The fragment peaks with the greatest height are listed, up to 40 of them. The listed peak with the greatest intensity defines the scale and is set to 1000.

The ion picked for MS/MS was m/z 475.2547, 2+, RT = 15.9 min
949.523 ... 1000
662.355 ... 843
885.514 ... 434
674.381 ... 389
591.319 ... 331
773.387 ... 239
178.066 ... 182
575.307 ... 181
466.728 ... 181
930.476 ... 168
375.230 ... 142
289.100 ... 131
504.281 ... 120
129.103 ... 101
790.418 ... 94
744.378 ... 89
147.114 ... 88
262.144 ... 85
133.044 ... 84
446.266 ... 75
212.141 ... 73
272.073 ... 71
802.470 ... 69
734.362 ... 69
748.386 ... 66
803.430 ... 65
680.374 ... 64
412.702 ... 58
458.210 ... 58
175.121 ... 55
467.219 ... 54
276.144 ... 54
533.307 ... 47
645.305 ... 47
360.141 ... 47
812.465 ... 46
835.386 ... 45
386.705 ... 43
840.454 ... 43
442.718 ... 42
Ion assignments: 674.381 (y6) | 575.307 (y5) | 375.230 (y3) | 129.103 (y1-H2O) | 147.114 (y1) | 262.144 (y2) | 446.266 (y4) | 212.141 (b2-CH4SO) | 802.470 (y7) | 276.144 (b2)
Call: M(+15.99)KVEALDK (confidence 0.99)
Chemical formula: C40H72N10O14S | Theoretical neutral mass: 948.4950 Da | Error: -0.2 ppm | Backbone bonds with an ion: 7 of 7 | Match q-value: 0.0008 | Species: Drosophila melanogaster | Residues the ladder does not order: none

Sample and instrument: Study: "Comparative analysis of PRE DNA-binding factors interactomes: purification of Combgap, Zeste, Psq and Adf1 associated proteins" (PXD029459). Organism(s): Drosophila melanogaster. The sample: strain: S2 cells; material: nuclear extract; extract: immunoprecipitation eluate. Protease for the digest: trypsin. Data acquired on Orbitrap Fusion Lumos.